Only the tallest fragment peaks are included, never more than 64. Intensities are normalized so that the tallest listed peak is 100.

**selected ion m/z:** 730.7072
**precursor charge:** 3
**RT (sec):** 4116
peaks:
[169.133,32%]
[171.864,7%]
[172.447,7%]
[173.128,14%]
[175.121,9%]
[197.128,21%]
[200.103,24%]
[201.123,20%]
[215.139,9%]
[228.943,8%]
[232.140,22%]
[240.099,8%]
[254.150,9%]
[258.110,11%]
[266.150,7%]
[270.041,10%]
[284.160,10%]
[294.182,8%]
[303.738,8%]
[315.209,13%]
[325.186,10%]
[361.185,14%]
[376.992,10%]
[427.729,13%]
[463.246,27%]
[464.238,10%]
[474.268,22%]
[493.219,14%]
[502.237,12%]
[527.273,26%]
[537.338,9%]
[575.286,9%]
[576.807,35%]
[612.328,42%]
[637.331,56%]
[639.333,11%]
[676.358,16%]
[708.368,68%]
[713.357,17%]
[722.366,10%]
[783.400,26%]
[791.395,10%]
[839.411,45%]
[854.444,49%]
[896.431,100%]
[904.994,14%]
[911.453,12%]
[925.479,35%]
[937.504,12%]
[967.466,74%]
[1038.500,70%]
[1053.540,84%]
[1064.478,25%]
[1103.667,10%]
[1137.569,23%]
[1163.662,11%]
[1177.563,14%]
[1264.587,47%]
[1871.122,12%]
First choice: LPNLVDMAAQVAAGMAYIE(+57.02)R [0.65]
Precursor neutral mass: 2189.100 Da
Ion assignments: y1+ at 175.121 | int(AQ) at 200.103 | b3+ at 325.186 | y2+ at 361.185 | y3+ at 474.268 | b5+ at 537.338 | y4+ at 637.331 | y5+ at 708.368 | b7+ at 783.400 | y6+ at 839.411 | b8+ at 854.444 | y7+ at 896.431 | b9+ at 925.479 | y8+ at 967.466 | y9+ at 1038.500 | b10+ at 1053.540 | y10+ at 1137.569

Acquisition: Source species: Homo sapiens. For digestion, trypsin was used. Run on Orbitrap Fusion Lumos, fragmented with HCD.